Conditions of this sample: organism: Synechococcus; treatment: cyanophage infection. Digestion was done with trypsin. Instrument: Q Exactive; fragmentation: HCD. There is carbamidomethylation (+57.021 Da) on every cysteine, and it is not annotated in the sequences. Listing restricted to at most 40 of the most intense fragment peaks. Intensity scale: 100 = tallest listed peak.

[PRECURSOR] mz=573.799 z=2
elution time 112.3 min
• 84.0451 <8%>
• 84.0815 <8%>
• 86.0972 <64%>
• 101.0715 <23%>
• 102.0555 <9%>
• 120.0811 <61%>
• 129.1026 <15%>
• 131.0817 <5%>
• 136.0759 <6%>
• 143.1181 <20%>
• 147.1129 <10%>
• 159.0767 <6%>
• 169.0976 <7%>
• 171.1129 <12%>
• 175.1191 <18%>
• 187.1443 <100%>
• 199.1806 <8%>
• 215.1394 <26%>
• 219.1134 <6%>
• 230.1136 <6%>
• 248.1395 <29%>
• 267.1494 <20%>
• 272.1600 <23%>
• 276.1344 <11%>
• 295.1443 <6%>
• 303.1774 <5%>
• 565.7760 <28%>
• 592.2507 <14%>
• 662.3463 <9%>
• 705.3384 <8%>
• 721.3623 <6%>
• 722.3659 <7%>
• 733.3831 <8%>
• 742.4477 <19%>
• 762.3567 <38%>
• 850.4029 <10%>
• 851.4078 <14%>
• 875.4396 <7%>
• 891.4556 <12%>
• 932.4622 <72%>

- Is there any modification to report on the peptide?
  The answer is no.

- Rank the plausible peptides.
  TIGLGICEQR (confidence 0.99)

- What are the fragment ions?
  175.1191 = y1+, 303.1774 = y2+, 592.2507 = y4+, 705.3384 = y5+, 762.3567 = y6+, 875.4396 = y7+, 932.4622 = y8+, 215.1394 = b2+, 272.1600 = b3+, 187.1443 = a2+, 143.1181 = int(IG-CO), 171.1129 = int(IG), 84.0451 = immonium E-H2O, 86.0972 = immonium L/I, 101.0715 = immonium Q, 102.0555 = immonium E

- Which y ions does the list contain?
  y1, y2, y4, y5, y6, y7 and y8.

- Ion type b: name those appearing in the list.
  b2 and b3.